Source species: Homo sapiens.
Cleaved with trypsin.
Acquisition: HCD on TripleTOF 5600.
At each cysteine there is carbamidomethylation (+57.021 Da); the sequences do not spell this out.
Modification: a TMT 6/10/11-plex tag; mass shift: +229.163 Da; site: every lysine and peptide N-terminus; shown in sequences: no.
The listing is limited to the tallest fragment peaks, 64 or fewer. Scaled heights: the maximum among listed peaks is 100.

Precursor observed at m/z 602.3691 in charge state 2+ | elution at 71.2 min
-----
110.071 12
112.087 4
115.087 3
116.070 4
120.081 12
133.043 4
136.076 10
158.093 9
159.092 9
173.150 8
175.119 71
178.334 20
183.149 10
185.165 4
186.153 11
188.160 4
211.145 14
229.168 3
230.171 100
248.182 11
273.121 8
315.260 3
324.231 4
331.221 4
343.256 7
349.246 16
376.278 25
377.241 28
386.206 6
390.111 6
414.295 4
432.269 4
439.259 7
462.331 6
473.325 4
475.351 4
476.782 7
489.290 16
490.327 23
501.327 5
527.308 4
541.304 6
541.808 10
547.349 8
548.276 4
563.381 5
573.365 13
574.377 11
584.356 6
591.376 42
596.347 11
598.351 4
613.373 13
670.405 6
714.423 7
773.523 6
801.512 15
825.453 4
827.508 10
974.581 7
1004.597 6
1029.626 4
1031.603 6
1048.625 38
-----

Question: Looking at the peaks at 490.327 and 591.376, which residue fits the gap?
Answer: The match is threonine (T): gap 101.049, residue mass 101.048.

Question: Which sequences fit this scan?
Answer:
- FLTPLIDR, confident

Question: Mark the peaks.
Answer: R-NH3 immonium at 112.09 | F immonium at 120.08 | y1-NH3 at 158.09 | y1 at 175.12 | int PL-CO at 183.15 | int PL at 211.15 | cleaved tag at 230.17 | y2-NH3 at 273.12 | int PLI at 324.23 | a1 at 349.25 | b1 at 377.24 | y3-NH3 at 386.21 | int PLID at 439.26 | a2 at 462.33 | b2 at 490.33 | a3 at 563.38 | b3-H2O at 573.37 | b3 at 591.38 | y5-NH3 at 596.35 | y5 at 613.37 | y6 at 714.42 | a5 at 773.52 | b5 at 801.51 | y7 at 827.51 | b7 at 1029.63

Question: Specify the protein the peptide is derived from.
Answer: Myosin-binding protein C, fast-type (MYBPC2, Q14324), residues 1050 to 1057.

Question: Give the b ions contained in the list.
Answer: b1, b2, b3, b5 and b7.

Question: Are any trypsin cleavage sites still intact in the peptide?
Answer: No site was missed.

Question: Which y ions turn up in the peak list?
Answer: y1, y5, y6 and y7.